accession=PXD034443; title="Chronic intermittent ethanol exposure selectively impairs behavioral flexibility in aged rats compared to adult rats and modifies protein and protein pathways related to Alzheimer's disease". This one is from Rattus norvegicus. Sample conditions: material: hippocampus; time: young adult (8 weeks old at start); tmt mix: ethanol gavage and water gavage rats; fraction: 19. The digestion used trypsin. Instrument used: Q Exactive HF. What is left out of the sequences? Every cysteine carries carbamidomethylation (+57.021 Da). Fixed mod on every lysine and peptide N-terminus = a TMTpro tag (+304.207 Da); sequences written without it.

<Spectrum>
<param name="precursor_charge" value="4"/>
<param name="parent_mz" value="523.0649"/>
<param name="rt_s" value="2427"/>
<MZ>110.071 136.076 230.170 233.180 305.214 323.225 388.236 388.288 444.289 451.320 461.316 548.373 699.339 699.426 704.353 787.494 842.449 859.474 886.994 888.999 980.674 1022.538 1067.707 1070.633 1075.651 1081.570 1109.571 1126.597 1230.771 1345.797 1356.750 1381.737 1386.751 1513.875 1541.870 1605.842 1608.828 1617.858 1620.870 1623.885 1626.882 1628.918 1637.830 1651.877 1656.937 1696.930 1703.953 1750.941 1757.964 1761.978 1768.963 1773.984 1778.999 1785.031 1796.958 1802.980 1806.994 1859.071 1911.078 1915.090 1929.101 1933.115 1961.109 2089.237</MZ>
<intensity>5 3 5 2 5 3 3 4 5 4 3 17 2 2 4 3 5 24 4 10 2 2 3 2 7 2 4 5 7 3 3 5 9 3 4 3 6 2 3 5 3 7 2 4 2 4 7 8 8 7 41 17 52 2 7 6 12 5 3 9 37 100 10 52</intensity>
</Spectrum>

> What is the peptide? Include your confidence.
RPWDYSKPK (99%)

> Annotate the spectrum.
136.076 → imm Y
305.214 → intact tag
451.320 → y(1)+
461.316 → b(1)+
548.373 → y(2)+
842.449 → b(4)-NH3+
859.474 → b(4)+
980.674 → y(3)+
1022.538 → b(5)+
1067.707 → y(4)+
1081.570 → a(6)+
1109.571 → b(6)+
1230.771 → y(5)+
1345.797 → y(6)+
1513.875 → y(7)-H2O+
1541.870 → b(7)+
1628.918 → y(8)+
2089.237 → prec+

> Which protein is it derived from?
Large ribosomal subunit protein mL44 (Mrpl44, A6JW80), residues 312 to 320.